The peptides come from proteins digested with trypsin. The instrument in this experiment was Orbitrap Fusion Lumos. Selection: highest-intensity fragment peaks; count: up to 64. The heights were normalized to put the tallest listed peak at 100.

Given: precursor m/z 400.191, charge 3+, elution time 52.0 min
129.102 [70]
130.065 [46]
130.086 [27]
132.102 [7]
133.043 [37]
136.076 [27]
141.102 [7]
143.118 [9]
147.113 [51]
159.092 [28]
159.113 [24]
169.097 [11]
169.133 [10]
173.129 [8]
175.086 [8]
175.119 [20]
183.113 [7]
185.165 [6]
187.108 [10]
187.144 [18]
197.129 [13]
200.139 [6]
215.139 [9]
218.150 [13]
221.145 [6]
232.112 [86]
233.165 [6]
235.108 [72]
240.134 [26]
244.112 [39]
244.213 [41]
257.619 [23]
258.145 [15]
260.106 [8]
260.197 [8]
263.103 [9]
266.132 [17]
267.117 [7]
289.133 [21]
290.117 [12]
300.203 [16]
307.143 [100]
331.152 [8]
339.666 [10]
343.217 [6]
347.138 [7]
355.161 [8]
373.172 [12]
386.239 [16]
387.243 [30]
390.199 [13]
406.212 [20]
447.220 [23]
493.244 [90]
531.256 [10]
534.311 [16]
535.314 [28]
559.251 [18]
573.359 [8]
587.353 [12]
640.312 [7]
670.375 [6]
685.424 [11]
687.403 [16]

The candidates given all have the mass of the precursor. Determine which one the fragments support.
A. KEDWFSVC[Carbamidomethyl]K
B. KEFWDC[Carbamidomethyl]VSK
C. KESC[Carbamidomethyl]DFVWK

Option: A; peptide: KEDWFSVC[Carbamidomethyl]K.

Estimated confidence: 0.99
Explained peaks: 147.113 -> y1, 307.143 -> y2, 406.212 -> y3, 493.244 -> y4, 640.312 -> y5, 258.145 -> b2, 373.172 -> b3, 559.251 -> b4, 129.102 -> y1-H2O, 130.086 -> y1-NH3, 289.133 -> y2-H2O, 290.117 -> y2-NH3, 240.134 -> b2-H2O, 355.161 -> b3-H2O, 531.256 -> a4, 347.138 -> int SVC[Carbamidomethyl], 133.043 -> immonium C(cam), 159.092 -> immonium W